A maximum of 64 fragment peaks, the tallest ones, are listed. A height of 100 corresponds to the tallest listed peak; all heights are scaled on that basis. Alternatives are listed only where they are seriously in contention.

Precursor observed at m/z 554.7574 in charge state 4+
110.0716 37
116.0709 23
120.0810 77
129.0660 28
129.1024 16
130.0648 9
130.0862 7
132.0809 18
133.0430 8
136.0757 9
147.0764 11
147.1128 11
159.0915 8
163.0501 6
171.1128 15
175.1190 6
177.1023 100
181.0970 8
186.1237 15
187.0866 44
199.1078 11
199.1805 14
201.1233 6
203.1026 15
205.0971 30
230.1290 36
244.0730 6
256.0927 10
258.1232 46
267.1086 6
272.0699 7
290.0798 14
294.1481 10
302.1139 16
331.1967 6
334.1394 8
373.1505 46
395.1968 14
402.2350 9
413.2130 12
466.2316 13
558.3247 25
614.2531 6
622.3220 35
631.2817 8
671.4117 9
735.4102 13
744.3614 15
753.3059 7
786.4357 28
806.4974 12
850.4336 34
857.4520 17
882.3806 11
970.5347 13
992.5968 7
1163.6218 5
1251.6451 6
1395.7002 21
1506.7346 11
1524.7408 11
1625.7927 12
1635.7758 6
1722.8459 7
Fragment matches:
110.0716  Imm-H
120.0810  Imm-F
129.1024  y1-H2O
130.0862  y1-NH3
133.0430  Imm-C(cam)
147.1128  y1
159.0915  Imm-W
171.1128  int(PT-CO)
177.1023  a2
181.0970  int(PT-H2O)
187.0866  b2-H2O
199.1078  int(PT)
205.0971  b2
267.1086  int(HE)
272.0699  int(EC[Carbamidomethyl]-H2O)
290.0798  int(EC[Carbamidomethyl])
334.1394  b3
413.2130  y3
558.3247  int(LLLW[Dioxidation])
614.2531  y4-NH3
631.2817  y4
744.3614  y5
857.4520  y6
970.5347  y7
1251.6451  y10
1395.7002  y12
1506.7346  y13-H2O
1524.7408  y13
1625.7927  y14
1722.8459  y15
Best match: GFEC[Carbamidomethyl]PTEGSSGHLLLW[Dioxidation]HEK
Posterior probability: 90%
PTMs: carbamidomethylation on C4 and dioxidation on W16; Chemical formula: C97H142N26O32S; Precursor error: +0.0 ppm; Share of listed intensity explained: 51%; Cleavages seen: 13 of 18; Measured neutral mass: 2215.000 Da; Order not shown by the fragments: G1-F2, G8-S9, S10-H12, H17-E18

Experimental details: The study's record names Spodoptera frugiperda and Trichoplusia ni. Digested with trypsin. Fragment peaks have been charge-reduced to 1+ wherever their charge could be determined.